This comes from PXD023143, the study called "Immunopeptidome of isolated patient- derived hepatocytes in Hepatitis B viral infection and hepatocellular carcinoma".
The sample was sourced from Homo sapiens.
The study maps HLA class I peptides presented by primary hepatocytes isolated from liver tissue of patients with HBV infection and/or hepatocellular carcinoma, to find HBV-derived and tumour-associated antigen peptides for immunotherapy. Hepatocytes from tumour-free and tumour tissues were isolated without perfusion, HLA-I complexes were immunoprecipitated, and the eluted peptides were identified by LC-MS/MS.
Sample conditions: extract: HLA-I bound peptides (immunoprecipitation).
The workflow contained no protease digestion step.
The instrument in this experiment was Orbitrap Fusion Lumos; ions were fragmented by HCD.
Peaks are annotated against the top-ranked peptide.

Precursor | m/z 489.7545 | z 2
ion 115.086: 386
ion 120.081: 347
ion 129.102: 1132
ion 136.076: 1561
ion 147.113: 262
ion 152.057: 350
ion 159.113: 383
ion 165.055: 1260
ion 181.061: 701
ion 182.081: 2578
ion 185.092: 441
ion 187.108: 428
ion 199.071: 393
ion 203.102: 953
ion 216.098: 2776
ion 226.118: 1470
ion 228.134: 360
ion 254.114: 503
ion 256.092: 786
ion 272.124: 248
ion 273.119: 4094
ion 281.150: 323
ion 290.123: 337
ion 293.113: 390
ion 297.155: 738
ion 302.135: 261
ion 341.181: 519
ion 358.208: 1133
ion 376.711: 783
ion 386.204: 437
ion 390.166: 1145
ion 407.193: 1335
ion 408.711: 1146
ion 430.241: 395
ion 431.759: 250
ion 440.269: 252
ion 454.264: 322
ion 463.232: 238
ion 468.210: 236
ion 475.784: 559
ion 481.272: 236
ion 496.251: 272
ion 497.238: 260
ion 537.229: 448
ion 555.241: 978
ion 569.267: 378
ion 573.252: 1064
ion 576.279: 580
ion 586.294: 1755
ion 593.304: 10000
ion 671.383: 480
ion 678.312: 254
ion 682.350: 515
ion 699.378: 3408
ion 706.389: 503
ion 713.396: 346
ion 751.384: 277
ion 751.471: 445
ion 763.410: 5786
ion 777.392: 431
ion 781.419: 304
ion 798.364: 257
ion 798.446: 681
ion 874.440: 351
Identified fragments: 182.081: y1 +Y | 496.251: y4 +ASR | 593.304: y5 +P | 297.155: y5++ | 706.389: y6 +L | 763.410: y7 +G | 216.098: b2 +SQ | 273.119: b3 +G | 386.204: b4 +L | 576.279: y5-NH3 | 874.440: y8-NH3 | 199.071: b2-NH3 | 256.092: b3-NH3 | 358.208: a4 | 136.076: Y immonium
Assignment: SQGLPASRY, probability 99%
PTMs: none; Formula: C42H67N13O14; Calculated monoisotopic mass: 977.4930 Da; Precursor mass error: +1.4 ppm; Share of listed intensity explained: 51%; Backbone bonds with an ion: 5 of 8; Protein's organism: Homo sapiens; Measured neutral mass: 977.494 Da; Residues the ladder does not order: S1-Q2, A6-R8
Further peaks fit a co-eluting peptide: VSDPSSPQY [z=2] - 187.108: b2 | 302.135: b3 | 407.193: y3 | 573.252: b6 | 678.312: y6 | 798.364: b8